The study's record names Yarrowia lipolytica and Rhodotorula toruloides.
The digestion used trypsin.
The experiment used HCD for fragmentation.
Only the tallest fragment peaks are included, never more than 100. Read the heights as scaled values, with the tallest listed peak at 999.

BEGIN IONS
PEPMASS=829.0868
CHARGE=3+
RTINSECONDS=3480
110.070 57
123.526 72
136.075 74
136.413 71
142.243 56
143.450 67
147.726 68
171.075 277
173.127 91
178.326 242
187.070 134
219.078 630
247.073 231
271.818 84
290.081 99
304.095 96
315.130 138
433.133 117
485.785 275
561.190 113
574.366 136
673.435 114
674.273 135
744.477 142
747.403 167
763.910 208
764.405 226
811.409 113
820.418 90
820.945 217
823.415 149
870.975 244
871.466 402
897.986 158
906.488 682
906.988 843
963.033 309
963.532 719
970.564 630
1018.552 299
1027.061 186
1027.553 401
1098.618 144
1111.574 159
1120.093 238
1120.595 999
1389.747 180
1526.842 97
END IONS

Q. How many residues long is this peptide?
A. Peptide length = 22 residues.

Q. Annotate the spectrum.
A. 574.366 [y5], 673.435 [y6 +V], 744.477 [y7 +A], 970.564 [y9 +PE], 485.785 [y9^2], 1098.618 [y10 +Q], 1389.747 [y12 +YQ], 763.910 [y13^2 +H], 870.975 [y15^2 +TI], 906.488 [y16^2 +A], 963.033 [y17^2 +L], 1027.061 [y18^2 +Q], 1120.093 [y20^2 +GE], 247.073 [b2 +DM], 304.095 [b3 +G], 433.133 [b4 +E], 561.190 [b5 +Q], 674.273 [b6 +L], 897.986 [y16-NH3^2], 1018.552 [y18-NH3^2], 1111.574 [y20-NH3^2], 219.078 [a2], 823.415 [p-NH3^3], 187.070 [GE internal], 315.130 [GEQ internal], 110.070 [Imm-H], 136.075 [Imm-Y], 764.405 [y13^2+i], 906.988 [y16^2+i], 1027.553 [y18^2+i]

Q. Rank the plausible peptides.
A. DMGEQLATIHYQQPEAVASIRK
How sure: 0.99
Other candidates: none